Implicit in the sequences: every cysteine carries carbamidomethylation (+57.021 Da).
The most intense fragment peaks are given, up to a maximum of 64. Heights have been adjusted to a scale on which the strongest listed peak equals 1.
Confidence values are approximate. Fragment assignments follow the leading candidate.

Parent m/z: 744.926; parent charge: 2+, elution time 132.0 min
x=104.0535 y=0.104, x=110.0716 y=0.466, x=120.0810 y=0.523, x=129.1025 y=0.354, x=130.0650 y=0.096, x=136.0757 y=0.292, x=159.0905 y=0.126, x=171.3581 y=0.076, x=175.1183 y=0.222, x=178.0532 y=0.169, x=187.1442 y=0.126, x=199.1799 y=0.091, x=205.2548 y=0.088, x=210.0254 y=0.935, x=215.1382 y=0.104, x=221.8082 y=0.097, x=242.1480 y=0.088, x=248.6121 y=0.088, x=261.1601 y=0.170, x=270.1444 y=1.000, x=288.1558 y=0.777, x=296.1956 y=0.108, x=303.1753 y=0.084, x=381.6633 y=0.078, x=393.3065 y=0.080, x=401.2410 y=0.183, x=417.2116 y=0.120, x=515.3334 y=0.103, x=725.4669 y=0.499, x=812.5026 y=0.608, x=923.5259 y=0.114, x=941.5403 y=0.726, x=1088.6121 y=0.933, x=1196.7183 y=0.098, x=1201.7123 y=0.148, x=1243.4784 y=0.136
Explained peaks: y1 (175.12), y2 (303.18), y4 (515.33), y6 (725.47), y7 (812.50), y8 (941.54), y9 (1088.61), y10 (1201.71), b3 (288.16), b4 (401.24), y8-H2O (923.53), b3-H2O (270.14), int LF (261.16), imm. F (120.08)
Proposed peptide: SSILFESPLLVQR, 99%
Theoretical neutral mass: 1487.8348 Da | Matched intensity: 61% | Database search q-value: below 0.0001 | Protein: Uncharacterized protein (LtaPh_0609800, A0A640K9A4) | Organism: Leishmania tarentolae | Neutral mass: 1487.837 Da | Residues whose order the peaks leave open: S1-I3, P8-L9, L10-V11

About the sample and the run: Species in the dataset: Leishmania tarentolae and Trypanosoma cruzi cruzi. Peptides were generated by digestion with trypsin. Instrument: Q Exactive; fragmentation: HCD.